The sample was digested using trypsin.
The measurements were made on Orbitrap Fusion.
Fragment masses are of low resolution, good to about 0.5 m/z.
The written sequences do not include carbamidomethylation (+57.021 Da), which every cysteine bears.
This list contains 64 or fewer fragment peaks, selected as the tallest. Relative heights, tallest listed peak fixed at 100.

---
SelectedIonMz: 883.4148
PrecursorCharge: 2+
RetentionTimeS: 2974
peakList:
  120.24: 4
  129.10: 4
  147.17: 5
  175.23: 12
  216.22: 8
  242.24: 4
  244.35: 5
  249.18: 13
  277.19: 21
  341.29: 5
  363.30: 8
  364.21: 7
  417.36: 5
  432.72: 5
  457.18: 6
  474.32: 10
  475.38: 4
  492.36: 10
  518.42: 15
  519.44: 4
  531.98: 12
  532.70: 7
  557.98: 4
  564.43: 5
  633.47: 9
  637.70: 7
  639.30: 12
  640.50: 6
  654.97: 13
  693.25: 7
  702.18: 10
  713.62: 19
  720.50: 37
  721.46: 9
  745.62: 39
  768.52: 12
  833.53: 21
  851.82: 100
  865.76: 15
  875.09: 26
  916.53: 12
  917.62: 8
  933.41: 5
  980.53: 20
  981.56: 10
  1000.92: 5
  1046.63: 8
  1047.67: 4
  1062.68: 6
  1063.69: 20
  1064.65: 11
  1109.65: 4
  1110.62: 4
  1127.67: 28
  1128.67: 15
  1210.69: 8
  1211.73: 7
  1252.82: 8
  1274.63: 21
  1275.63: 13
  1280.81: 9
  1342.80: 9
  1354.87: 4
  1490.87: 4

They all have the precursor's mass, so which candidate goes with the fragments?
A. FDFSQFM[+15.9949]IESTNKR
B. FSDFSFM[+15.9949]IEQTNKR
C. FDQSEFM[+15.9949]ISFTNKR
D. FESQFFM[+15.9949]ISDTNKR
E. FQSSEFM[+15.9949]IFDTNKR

Choose D, FESQFFM[+15.9949]ISDTNKR.

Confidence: 0.99
Ions assigned:
* 175.23 = y1
* 249.18 = a2
* 277.19 = b2
* 364.21 = b3
* 417.36 = y3
* 474.32 = b4-H2O
* 492.36 = b4
* 518.42 = y4
* 519.44 = y4+i
* 564.43 = y9^2
* 633.47 = y5
* 639.30 = b5
* 702.18 = y11^2
* 720.50 = y6
* 721.46 = y6+i
* 745.62 = y12^2
* 768.52 = b6-H2O
* 833.53 = y7
* 916.53 = b7-NH3
* 917.62 = b7-NH3+i
* 933.41 = b7
* 980.53 = y8
* 981.56 = y8+i
* 1046.63 = b8
* 1047.67 = b8+i
* 1109.65 = y9-H2O
* 1127.67 = y9
* 1128.67 = y9+i
* 1274.63 = y10
* 1275.63 = y10+i